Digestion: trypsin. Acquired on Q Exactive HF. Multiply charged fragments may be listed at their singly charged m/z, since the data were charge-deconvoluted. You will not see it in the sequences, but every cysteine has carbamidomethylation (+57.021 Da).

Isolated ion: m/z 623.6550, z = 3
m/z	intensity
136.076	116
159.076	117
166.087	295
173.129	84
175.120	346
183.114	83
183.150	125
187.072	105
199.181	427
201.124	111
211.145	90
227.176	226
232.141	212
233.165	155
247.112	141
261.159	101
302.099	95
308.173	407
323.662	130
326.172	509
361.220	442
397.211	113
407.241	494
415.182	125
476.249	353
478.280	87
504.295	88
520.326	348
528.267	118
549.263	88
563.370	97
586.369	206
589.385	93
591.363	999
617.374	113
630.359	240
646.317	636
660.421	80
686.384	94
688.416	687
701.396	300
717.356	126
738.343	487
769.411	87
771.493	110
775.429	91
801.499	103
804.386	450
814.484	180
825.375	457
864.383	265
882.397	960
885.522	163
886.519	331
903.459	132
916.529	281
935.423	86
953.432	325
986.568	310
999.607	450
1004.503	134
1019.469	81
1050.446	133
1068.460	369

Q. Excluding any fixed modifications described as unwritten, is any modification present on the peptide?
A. None to report.

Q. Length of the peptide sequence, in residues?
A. It has 18 residues.

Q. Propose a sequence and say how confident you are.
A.
1. GLHVIAPLDAGSDFDSVR	0.99

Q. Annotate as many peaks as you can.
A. b6 591.36, y8 882.40, b7 688.42, int PLD 326.17, b4 407.24, y6 738.34, y7 825.38, y3 361.22, b3 308.17, y10 1068.46, y4 476.25, b5 520.33, y1 175.12, y9 953.43, b9 916.53, y8-H2O 864.38, y10-H2O 1050.45, int PL-CO 183.15, int DA-CO 159.08, int APLD 397.21, int DA 187.07, b8 801.50, a6 563.37, int PL 211.15, y9-H2O 935.42, a7 660.42

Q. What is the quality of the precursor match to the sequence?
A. Error +0.2 ppm vs. calculated m/z 623.6549.

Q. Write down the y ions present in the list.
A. y1, y3, y4, y6, y7, y8, y9 and y10.

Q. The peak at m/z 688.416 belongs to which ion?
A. The ion observed at m/z 688.416 is b7. It represents the first 7 residues (GLHVIAP), charge 1+.

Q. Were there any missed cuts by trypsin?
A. No.